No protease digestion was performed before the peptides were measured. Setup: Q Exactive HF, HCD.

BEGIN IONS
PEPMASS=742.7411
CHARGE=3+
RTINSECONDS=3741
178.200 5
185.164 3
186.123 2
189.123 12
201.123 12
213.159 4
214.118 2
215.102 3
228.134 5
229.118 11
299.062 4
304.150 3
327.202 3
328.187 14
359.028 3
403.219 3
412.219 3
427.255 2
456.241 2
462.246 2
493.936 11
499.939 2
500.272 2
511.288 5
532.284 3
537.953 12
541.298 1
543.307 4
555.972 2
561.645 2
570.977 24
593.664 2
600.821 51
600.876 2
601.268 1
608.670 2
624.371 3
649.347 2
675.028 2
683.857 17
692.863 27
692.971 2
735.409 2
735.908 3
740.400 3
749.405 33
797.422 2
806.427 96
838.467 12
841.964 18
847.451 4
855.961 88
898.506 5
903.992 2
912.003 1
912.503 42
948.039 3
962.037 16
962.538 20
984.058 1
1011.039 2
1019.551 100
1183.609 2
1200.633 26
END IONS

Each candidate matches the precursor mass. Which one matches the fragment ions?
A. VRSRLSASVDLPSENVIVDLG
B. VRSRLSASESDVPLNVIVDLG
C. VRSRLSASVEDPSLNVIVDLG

C. Ion types: b and y; matched: 9 for A, 10 for B and 14 for C.

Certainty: 0.99
Fragment matches: 185.164 -> int(VI-CO), 186.123 -> int(NV-CO), 189.123 -> y2, 201.123 -> int(LS), 213.159 -> int(VI), 214.118 -> int(NV), 215.102 -> int(VD), 228.134 -> int(LN), 229.118 -> int(VE), 304.150 -> y3, 327.202 -> int(LNV), 328.187 -> int(IVD), 403.219 -> y4, 412.219 -> int(PSLN), 427.255 -> int(VIVD), 511.288 -> int(PSLNV), 543.307 -> b10++, 600.821 -> b11++, 624.371 -> int(PSLNVI), 649.347 -> b12++, 683.857 -> b13-H2O++, 692.863 -> b13++, 740.400 -> b14-H2O++, 749.405 -> b14++, 797.422 -> b15-H2O++, 806.427 -> b15++, 847.451 -> b16-NH3++, 855.961 -> b16++, 903.992 -> b17-NH3++, 912.503 -> b17++, 962.037 -> b18++, 962.538 -> b18++ 13C, 1011.039 -> b19-NH3++, 1019.551 -> b19++, 1183.609 -> b11-NH3, 1200.633 -> b11